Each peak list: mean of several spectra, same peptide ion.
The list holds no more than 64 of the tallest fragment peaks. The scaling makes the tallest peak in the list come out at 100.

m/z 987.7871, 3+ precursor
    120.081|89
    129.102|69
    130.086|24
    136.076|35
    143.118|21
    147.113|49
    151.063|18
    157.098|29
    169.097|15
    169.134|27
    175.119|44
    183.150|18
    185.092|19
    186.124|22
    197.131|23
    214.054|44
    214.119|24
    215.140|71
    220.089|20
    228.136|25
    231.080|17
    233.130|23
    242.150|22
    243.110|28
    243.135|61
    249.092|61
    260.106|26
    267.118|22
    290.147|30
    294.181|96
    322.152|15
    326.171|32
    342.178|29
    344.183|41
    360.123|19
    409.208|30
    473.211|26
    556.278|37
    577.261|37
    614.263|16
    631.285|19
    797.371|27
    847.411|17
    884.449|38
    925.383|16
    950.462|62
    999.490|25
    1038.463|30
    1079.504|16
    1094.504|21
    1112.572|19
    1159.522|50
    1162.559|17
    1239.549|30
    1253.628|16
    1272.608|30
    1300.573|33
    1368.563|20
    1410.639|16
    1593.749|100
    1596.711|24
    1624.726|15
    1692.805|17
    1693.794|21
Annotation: 147.11: y1, 294.18: y2, 409.21: y3, 556.28: y4, 884.45: y7, 999.49: y8, 1159.52: y9, 1272.61: y10, 1593.75: y13, 797.37: y13++, 1692.81: y14, 1162.56: y20++, 243.14: b2, 344.18: b3, 129.10: y1-H2O, 130.09: y1-NH3, 1300.57: y22-H2O++, 326.17: b3-H2O, 473.21: b4-H2O, 215.14: a2, 157.10: internal PS-CO, 169.13: internal VP-CO, 185.09: internal PS, 197.13: internal VP, 228.14: internal NL, 231.08: internal TM[Oxidation]-H2O, 249.09: internal TM[Oxidation], 260.11: internal MQ, 322.15: internal PSH, 120.08: immonium F, 1693.79: y14 M+1
Suggested sequence: IETM[Oxidation]FSAMQN[Deamidated]VVPSHLC[Carbamidomethyl]DTNLFDFK [probable, 85%] / IETMFSAM[Oxidation]QN[Deamidated]VVPSHLC[Carbamidomethyl]DTNLFDFK [unlikely, 10%]
Same sequence; the site is what is uncertain.
Calculated mass: 2960.3395 Da | Matched intensity: 60% | Bond coverage: 13 of 24 | Species: Escherichia coli

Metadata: The sample under study is from Escherichia coli. The fragments were produced by HCD.